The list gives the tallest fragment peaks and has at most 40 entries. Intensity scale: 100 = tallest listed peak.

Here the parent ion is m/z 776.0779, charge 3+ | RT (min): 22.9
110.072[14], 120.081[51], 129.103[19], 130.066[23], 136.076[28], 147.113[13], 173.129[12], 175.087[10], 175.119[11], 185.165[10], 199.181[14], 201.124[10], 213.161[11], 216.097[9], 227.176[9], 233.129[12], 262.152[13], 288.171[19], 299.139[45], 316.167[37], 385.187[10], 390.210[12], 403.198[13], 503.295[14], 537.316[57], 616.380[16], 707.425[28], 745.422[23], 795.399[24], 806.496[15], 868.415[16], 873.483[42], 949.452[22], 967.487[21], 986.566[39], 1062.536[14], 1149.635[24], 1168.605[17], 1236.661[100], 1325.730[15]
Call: HDIVTSASGVIALLNEEETSLK
ID confidence: high
Chemical formula: C100H168N26O37
Calculated monoisotopic mass: 2325.2064 Da
Intensity explained: 15%
Backbone bonds with an ion: 6 of 21
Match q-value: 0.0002
Source protein: 26S proteasome regulatory subunit RPN2, putative (PF3D7_1466300, Q8IKH3)
Residues: 10-31
Protein's organism: Plasmodium falciparum
Measured neutral mass: 2325.212 Da
Residues the ladder does not order: H1-V4, T5-G9, I11-L13, N15-L21
Identified fragments:
| m/z | ion |
|---|---|
| 147.113 | y1 |
| 949.452 | y8 |
| 1062.536 | y9 |
| 233.129 | b4++ |
| 868.415 | b9 |
| 967.487 | b10 |
| 129.103 | y1-H2O |
| 110.072 | imm H |

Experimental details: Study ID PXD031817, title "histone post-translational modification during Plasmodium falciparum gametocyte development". Sample organism: Plasmodium falciparum 3D7. Recorded for this sample: strain: 3D7; material: gametocytes; extract: acid-extracted histones, in-gel digest. The digesting enzyme was trypsin. Source instrument: Q Exactive Plus.